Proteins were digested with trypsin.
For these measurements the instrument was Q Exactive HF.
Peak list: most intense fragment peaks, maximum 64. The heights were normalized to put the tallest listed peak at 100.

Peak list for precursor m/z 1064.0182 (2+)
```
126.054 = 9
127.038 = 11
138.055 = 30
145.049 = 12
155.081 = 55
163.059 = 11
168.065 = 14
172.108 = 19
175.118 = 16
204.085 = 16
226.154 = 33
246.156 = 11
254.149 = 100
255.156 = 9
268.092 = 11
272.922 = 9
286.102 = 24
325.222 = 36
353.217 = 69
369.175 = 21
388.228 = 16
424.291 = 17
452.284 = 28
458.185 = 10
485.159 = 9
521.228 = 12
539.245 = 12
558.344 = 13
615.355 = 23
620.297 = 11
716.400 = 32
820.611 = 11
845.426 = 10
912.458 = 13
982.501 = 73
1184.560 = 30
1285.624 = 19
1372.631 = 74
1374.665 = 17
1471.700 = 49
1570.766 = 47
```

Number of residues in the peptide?
A total of 22 residues.

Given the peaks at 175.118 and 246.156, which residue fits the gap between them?
They sit 71.038 apart, and that matches alanine (A) (residue mass 71.037).

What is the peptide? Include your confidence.
DSTPGVVVSTSDHETGGLAAAR, 99%

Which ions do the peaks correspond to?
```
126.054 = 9 ?
127.038 = 11 ?
138.055 = 30 ?
145.049 = 12 ?
155.081 = 55 int PG
163.059 = 11 ?
168.065 = 14 ?
172.108 = 19 ?
175.118 = 16 y1
204.085 = 16 ?
226.154 = 33 ?
246.156 = 11 y2
254.149 = 100 int PGV
255.156 = 9 ?
268.092 = 11 ?
272.922 = 9 ?
286.102 = 24 b3-H2O
325.222 = 36 ?
353.217 = 69 int PGVV
369.175 = 21 ?
388.228 = 16 y4
424.291 = 17 ?
452.284 = 28 int PGVVV
458.185 = 10 b5
485.159 = 9 ?
521.228 = 12 ?
539.245 = 12 b6-H2O
558.344 = 13 y6
615.355 = 23 y7
620.297 = 11 ?
716.400 = 32 y8
820.611 = 11 ?
845.426 = 10 ?
912.458 = 13 y19^2
982.501 = 73 y10
1184.560 = 30 y12
1285.624 = 19 y13
1372.631 = 74 y14
1374.665 = 17 ?
1471.700 = 49 y15
1570.766 = 47 y16
```

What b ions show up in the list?
b5.